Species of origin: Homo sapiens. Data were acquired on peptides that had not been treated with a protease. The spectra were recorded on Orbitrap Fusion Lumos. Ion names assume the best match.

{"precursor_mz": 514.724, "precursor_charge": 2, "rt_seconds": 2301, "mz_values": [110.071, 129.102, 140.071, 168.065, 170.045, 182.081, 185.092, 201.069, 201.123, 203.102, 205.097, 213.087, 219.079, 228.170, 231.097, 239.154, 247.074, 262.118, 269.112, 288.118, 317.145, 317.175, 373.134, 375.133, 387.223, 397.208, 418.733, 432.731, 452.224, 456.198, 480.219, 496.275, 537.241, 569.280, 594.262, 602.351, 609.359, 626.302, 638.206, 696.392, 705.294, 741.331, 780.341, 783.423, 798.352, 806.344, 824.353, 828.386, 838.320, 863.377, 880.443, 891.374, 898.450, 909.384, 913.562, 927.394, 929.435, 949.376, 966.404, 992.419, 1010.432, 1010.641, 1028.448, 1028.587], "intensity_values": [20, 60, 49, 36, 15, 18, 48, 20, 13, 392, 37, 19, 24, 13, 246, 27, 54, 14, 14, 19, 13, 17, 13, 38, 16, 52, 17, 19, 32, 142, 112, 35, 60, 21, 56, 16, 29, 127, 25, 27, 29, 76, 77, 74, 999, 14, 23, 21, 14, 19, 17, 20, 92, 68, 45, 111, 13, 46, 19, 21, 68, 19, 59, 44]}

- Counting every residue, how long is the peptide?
  The peptide has 10 residues.

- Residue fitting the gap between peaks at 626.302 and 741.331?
  Gap of 115.029 observed, consistent with residue mass 115.027 for aspartate (D).

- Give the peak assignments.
  y1 205.097
y2 262.118
y4 456.198
y5 569.280
y6 626.302
y7 741.331
y8 798.352
y9 927.394
b2 231.097
b3 288.118
b9 824.353
y8-18 780.341
y9-18 909.384
b2-18 213.087
b9-18 806.344
a2 203.102
p 1028.448
Imm-H 110.071

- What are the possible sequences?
  TEGDGLHGGW, near certain, 99%
Probably co-isolated: MDSSLVKSY (2+), giving y1 182.081, b2 247.074, y2 269.112, y3 397.208, y4 496.275, y5 609.359, y6 696.392, y7 783.423, y8 898.450